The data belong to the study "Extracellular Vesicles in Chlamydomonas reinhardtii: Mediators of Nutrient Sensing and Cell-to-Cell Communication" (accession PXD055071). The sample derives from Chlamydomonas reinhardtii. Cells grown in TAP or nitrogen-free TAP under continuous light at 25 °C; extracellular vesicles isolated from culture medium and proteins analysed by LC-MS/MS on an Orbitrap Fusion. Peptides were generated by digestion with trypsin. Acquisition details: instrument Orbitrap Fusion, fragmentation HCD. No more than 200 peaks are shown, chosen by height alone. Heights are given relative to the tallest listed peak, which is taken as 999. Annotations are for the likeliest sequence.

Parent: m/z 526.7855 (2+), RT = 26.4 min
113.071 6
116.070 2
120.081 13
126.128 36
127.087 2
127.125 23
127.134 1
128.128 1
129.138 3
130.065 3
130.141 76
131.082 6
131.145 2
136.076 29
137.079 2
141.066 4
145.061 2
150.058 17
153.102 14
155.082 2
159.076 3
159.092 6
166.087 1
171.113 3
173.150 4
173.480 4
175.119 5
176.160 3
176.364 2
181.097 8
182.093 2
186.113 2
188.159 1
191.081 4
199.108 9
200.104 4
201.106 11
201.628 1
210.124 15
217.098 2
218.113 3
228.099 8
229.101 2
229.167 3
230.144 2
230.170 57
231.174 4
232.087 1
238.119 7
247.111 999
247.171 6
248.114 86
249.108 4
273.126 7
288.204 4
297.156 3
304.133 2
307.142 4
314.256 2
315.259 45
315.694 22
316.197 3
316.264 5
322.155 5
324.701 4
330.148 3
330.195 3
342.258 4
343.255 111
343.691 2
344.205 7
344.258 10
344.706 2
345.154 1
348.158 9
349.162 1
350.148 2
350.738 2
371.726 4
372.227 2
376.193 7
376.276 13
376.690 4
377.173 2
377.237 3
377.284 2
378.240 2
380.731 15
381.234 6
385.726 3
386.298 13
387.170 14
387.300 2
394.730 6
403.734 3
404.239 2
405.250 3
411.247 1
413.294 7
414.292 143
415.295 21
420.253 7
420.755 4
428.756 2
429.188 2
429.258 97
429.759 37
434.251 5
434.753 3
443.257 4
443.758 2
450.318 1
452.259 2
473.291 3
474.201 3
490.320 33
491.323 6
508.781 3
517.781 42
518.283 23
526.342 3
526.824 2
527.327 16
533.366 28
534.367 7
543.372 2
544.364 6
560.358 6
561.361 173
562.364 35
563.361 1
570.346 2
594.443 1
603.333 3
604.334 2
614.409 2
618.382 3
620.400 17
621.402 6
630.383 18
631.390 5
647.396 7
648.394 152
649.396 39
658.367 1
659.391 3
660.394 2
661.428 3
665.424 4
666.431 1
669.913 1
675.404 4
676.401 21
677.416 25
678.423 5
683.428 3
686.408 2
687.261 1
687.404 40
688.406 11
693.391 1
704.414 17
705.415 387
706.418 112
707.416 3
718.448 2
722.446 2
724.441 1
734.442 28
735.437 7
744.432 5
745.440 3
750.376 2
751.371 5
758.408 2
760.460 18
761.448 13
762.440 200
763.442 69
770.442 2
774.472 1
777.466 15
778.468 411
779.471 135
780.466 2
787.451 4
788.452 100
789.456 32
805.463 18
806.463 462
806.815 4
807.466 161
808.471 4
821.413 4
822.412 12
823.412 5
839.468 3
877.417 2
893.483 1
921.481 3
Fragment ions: y1 +M 150.058; y2 +P 247.111; y3 +T 348.158; b1 +(tmt)-I 343.255; b2 +A 414.292; b3 +F 561.361; b4 +S 648.394; b5 +G 705.415; b6 +T 806.463; y2-H2O 229.101; y3-H2O 330.148; y4-H2O 387.170; y5-H2O 474.201; b4-H2O 630.383; b5-H2O 687.404; b6-H2O 788.452; a1 315.259; a2 386.298; a3 533.366; a4 620.400; a5 677.416; a6 778.468; precursor-H2O++ 517.781; internal-GT-CO 131.082; internal-GT-H2O 141.066; internal-SG 145.061; internal-GT 159.076; internal-TP-CO 171.113; internal-TP-H2O 181.097; internal-TP 199.108; imm F 120.081; intact tag 230.170; reporter ion 126.128; reporter ion 127.125; reporter ion 127.134; reporter ion 128.128; reporter ion 129.138; reporter ion 130.141; reporter ion 131.145; intact tag M+1 231.174; y2 M+1 248.114; a1 M+1 316.264; b1 M+1 344.258; y3 M+1 349.162; a2 M+1 387.300; b2 M+1 415.295; precursor-H2O++ M+1 518.283; a3 M+1 534.367; b3 M+1 562.364; a4 M+1 621.402; b4-H2O M+1 631.390; b4 M+1 649.396; a5 M+1 678.423; b5-H2O M+1 688.406; b5 M+1 706.418; b5 M+2 707.416; a6 M+1 779.471; b6-H2O M+1 789.456; b6 M+1 807.466; b6 M+2 808.471
Proposed peptide: (tmt)-IAFSGTPM [0.99]
Modifications: a TMT 6/10/11-plex tag on the N-terminus; Calculated monoisotopic mass: 1051.5575 Da; Precursor mass error: -1.0 ppm; Intensity explained: 79%; Bonds covered: 7 of 7; Cleavage: one end was not made by the enzyme